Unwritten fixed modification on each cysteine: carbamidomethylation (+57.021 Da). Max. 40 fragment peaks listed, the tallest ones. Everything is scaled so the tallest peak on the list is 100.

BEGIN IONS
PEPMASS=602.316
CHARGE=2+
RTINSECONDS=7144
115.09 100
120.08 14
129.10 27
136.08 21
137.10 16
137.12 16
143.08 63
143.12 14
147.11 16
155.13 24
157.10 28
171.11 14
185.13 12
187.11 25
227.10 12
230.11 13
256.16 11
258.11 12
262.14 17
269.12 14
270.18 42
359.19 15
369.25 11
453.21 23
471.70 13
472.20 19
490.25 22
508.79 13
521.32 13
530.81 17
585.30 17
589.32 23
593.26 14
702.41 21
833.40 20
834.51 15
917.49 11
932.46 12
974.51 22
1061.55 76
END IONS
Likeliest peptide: [+43.0058]-VSGSQIVDIDK
Estimated probability: 99%
Modified residues: carbamylation on the N-terminus | Molecular formula: C50H86N14O20 | Calculated monoisotopic mass: 1202.6143 Da | Bond coverage: 8 of 10 | Protein: Gamma-aminobutyric acid receptor-associated protein-like 2 (GABARAPL2, P60520) | Location: 36-46 | Observed mass: 1202.617 Da | Residues whose order the peaks leave open: S4-Q5, D8-I9
Peak identities:
147.11 y1
262.14 y2
490.25 y4
589.32 y5
702.41 y6
917.49 y8
974.51 y9
1061.55 y10
143.08 b1
230.11 b2
129.10 y1-H2O
269.12 b3-H2O
115.09 a1

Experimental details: The sample under study is from Homo sapiens. The sample: material: cells; strain: 143B.TK- and its rho0 derivative (mixed); method: SILAC labelling, Q Exactive; silac mix: rho0 cells versus parental 143B.TK- cells. Proteolysis: trypsin. Tandem mass spectra were obtained by HCD.